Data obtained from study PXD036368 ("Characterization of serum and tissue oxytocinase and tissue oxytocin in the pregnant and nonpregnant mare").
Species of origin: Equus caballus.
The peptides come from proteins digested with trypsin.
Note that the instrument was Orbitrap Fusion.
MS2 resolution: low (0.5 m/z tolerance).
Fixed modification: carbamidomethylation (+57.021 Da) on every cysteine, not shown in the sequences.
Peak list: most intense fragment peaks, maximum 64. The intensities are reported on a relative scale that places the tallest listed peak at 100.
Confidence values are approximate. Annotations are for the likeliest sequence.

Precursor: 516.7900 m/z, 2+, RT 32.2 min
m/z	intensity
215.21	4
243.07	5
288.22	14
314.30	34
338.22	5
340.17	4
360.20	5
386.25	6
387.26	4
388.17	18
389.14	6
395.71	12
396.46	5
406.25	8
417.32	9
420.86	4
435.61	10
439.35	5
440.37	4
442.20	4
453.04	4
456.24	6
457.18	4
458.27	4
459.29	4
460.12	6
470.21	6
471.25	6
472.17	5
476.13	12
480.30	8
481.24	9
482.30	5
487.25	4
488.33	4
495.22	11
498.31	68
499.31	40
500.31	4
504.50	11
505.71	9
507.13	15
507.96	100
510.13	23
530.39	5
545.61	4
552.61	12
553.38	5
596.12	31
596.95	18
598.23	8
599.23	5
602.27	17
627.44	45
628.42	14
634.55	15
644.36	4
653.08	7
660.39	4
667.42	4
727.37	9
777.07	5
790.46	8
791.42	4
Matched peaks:
y2	288.22
y3	417.32
y4	530.39
y5	627.44
y5²⁺	314.30
y6	790.46
y6²⁺	395.71
b2	243.07
b3	406.25
b3-H2O	388.17
b5-H2O	598.23
b6-H2O	727.37
a2	215.21
precursor-H2O²⁺	507.96
b3-H2O iso1	389.14
y5 iso1	628.42
y6 iso1	791.42
ID: ELYPLELR
Reliability: 99%
Mods: none | Elemental formula: C48H77N11O14 | Theoretical neutral mass: 1031.5651 Da | Backbone bonds with an ion: 5 of 7 | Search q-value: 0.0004 | Order not shown by the fragments: E1-L2, L7-R8